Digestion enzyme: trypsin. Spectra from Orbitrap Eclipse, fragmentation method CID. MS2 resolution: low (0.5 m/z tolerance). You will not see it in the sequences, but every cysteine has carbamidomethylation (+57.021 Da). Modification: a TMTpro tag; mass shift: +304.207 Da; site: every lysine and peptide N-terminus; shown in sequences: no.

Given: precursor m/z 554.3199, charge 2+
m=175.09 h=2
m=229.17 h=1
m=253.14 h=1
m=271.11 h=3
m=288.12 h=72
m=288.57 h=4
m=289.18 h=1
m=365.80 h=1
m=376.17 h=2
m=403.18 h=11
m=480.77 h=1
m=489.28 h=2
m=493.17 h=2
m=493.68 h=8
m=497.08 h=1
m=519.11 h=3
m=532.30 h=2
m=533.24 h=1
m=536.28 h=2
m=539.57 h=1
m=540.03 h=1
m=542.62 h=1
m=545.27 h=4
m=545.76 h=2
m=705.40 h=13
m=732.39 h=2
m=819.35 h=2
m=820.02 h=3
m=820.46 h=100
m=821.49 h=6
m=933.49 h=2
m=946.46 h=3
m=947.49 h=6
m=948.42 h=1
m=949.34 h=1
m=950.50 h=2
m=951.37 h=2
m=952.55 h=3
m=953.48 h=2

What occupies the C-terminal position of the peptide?
R, arginine.

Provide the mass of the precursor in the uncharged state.
The m/z less the proton mass (1.00728), all multiplied by 2, is 1106.625 Da.

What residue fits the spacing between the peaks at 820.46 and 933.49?
The match is leucine or isoleucine (L/I): gap 113.03, residue mass 113.08.

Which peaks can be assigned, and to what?
175.09 → y1
288.12 → y2
403.18 → y3
376.17 → b1
705.40 → b4
820.46 → b5
933.49 → b6
271.11 → y2-NH3
545.27 → parent-H2O++
821.49 → b5 isotope

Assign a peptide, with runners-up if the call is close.
AITDDLR, probability 99%

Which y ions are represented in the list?
y1, y2 and y3.

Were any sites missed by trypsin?
No missed cleavages.

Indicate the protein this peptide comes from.
Heparin binding hemagglutinin HbhA (KY5_3754c, A0A291QAW6), residues 2 to 8.

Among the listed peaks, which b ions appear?
b1, b4, b5 and b6.